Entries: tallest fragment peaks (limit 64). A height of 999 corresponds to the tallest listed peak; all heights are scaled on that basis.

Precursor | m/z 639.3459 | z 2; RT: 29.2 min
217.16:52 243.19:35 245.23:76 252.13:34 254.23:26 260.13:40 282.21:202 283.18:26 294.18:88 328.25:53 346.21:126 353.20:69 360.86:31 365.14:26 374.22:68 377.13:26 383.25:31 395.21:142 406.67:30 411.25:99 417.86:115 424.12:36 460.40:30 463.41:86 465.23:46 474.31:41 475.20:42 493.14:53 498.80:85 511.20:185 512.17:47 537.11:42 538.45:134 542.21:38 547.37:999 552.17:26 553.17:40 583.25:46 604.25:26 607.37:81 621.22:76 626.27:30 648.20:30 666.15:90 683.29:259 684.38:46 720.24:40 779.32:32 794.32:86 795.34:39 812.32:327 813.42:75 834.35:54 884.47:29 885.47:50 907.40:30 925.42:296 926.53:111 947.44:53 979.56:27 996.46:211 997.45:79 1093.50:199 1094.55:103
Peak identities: 260.13 [y2 +LK]; 374.22 [y3 +N]; 511.20 [y4 +H]; 626.27 [y5 +D]; 683.29 [y6 +G]; 812.32 [y7 +E]; 406.67 [y7++]; 925.42 [y8 +I]; 463.41 [y8++]; 996.46 [y9 +A]; 498.80 [y9++]; 1093.50 [y10 +P]; 547.37 [y10++]; 282.21 [b3 +ALP]; 353.20 [b4 +A]; 243.19 [y2-NH3]; 493.14 [y4-H2O]; 794.32 [y7-H2O]; 907.40 [y8-H2O]; 538.45 [y10-H2O++]; 254.23 [a3]; 512.17 [y4 iso1]; 684.38 [y6 iso1]; 813.42 [y7 iso1]; 926.53 [y8 iso1]; 997.45 [y9 iso1]; 1094.55 [y10 iso1]
Putative peptide: ALPAIEGDHNLK
Conf.: 0.99
Explained intensity: 67%; Backbone bonds with an ion: 9 of 11; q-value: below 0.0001

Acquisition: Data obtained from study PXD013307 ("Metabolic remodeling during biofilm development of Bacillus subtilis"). Sample: Bacillus subtilis subsp. subtilis NCIB 3610 = ATCC 6051 = DSM 10. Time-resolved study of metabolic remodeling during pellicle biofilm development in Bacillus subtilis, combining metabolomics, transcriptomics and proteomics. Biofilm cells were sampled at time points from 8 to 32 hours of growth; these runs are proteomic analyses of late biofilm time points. Sample conditions: strain: NCIB 3610; material: pellicle biofilm cells; time: 28 h. Proteins were digested with trypsin. Fragmentation mode: HCD. Fragment tolerance: 0.5 m/z.